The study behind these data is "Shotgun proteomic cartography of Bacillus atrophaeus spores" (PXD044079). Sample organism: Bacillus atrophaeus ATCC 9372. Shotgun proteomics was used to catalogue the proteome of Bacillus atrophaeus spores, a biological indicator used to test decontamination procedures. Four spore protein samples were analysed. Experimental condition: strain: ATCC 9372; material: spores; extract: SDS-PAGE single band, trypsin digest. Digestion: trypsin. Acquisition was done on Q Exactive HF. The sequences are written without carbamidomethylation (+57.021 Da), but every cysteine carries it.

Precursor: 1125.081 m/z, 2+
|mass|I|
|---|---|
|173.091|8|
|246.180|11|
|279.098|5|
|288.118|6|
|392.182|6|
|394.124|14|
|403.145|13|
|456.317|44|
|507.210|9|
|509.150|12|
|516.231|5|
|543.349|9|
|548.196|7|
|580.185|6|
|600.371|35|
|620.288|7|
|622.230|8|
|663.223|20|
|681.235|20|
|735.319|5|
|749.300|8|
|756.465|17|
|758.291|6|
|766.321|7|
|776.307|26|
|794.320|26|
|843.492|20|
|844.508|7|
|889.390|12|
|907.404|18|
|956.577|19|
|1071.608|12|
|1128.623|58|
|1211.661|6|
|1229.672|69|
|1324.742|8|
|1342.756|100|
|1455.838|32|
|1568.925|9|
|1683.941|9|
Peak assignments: 173.091 -> b2, 246.180 -> y2, 279.098 -> int DY, 288.118 -> b3, 392.182 -> int YDL, 394.124 -> int DDY, 403.145 -> b4, 456.317 -> y4, 507.210 -> int DYDL, 509.150 -> int DDYD, 543.349 -> y5, 548.196 -> b5-18, 600.371 -> y6, 663.223 -> b6-18, 681.235 -> b6, 756.465 -> y8, 766.321 -> a7, 776.307 -> b7-18, 794.320 -> b7, 843.492 -> y9, 889.390 -> b8-18, 907.404 -> b8, 956.577 -> y10, 1071.608 -> y11, 1128.623 -> y12, 1211.661 -> y13-18, 1229.672 -> y13, 1324.742 -> y14-18, 1342.756 -> y14, 1455.838 -> y15, 1568.925 -> y16, 1683.941 -> y17
Possible identities:
  TADDYDLILTGDLSGVGSPIVK (99%)
PTMs: none
Formula: C99H161N23O36
Calculated mass: 2248.1475 Da
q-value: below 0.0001
Protein: Stage V sporulation protein AD (BATR1942_09985, A0ABM5LYG5)
Observed mass: 2248.147 Da
Order not fixed by the main ion series: T1-A2, G15-V16, P19-I20, V21-K22